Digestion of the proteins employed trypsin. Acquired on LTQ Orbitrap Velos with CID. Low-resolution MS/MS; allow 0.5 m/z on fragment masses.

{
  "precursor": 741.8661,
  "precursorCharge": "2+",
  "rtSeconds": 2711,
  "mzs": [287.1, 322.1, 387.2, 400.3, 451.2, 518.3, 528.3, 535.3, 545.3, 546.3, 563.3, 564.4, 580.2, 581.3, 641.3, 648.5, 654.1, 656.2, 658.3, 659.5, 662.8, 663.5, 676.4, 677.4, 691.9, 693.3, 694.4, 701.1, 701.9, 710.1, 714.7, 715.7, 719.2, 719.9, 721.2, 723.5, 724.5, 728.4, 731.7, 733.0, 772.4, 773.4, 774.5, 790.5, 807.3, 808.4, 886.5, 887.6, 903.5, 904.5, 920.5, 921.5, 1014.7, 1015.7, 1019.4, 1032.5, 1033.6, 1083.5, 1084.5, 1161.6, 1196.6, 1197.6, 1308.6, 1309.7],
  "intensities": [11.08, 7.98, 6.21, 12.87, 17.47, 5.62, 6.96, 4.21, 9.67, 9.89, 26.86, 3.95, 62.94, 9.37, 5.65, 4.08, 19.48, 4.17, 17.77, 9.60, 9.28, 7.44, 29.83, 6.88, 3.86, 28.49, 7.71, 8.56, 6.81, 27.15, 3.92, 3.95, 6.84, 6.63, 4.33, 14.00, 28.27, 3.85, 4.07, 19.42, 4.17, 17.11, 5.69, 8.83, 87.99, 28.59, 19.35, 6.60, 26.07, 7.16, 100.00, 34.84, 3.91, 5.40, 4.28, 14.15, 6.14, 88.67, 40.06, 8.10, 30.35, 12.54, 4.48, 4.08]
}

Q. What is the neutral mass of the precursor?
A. With 1.00728 as the proton mass, (m/z − 1.00728) × 2 = 1481.718 Da.

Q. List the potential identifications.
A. TGQLYLNIEEM[Oxidation]R [high]

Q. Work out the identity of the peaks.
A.
- y2, 322.1
- y3, 451.2
- y4, 580.2
- y5, 693.3
- y6, 807.3
- y7, 920.5
- y8, 1083.5
- y9, 1196.6
- y10++, 662.8
- b3, 287.1
- b4, 400.3
- b5, 563.3
- b6, 676.4
- b7, 790.5
- b8, 903.5
- b9, 1032.5
- b10, 1161.6
- b11, 1308.6
- b5-H2O, 545.3
- b5-NH3, 546.3
- b6-H2O, 658.3
- b7-H2O, 772.4
- b7-NH3, 773.4
- b8-NH3, 886.5
- b9-H2O, 1014.7
- a5, 535.3
- p-H2O++, 733.0
- b5 M+1, 564.4
- y4 M+1, 581.3
- b6-H2O M+1, 659.5
- b6 M+1, 677.4
- y5 M+1, 694.4
- b7-NH3 M+1, 774.5
- y6 M+1, 808.4
- b8-NH3 M+1, 887.6
- b8 M+1, 904.5
- y7 M+1, 921.5
- b9 M+1, 1033.6
- y8 M+1, 1084.5
- y9 M+1, 1197.6
- b11 M+1, 1309.7